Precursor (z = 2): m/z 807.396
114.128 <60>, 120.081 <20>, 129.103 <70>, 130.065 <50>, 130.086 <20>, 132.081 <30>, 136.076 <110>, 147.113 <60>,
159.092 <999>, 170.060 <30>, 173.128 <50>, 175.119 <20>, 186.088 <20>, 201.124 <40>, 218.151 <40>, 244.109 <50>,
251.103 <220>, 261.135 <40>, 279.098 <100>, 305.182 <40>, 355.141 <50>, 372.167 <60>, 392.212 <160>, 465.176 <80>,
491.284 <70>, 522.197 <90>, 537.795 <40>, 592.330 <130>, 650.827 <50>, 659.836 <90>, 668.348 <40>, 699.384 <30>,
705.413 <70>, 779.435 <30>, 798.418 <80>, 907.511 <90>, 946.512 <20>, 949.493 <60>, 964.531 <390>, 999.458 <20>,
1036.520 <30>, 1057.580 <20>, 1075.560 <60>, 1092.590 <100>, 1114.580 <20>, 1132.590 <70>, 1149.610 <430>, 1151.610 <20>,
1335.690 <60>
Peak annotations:
mz,ion
129.103,y1-18
130.086,y1-17
136.076,immonium Y
147.113,y1
159.092,immonium W
186.088,int GQ
201.124,y2-17
218.151,y2
244.109,int WG
251.103,a2
279.098,b2
305.182,y3
372.167,int WGQ
392.212,y4
465.176,b3
491.284,y5
522.197,b4
537.795,y11-18^2
592.330,y6
659.836,y13-17^2
668.348,y13^2
705.413,y7
907.511,y9
946.512,y10-18
964.531,y10
1075.560,y11-17
1092.590,y11
1132.590,y12-17
1149.610,y12
1335.690,y13
Candidates, best first:
* DYWGQGTTITVSSAK, fair
* DYWGQGTTLTVSSAK, speculative
Neutral mass: 1612.777 Da

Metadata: The sample is from Mus musculus. Experimental condition: material: brain. Digested with trypsin. The data come from Q Exactive.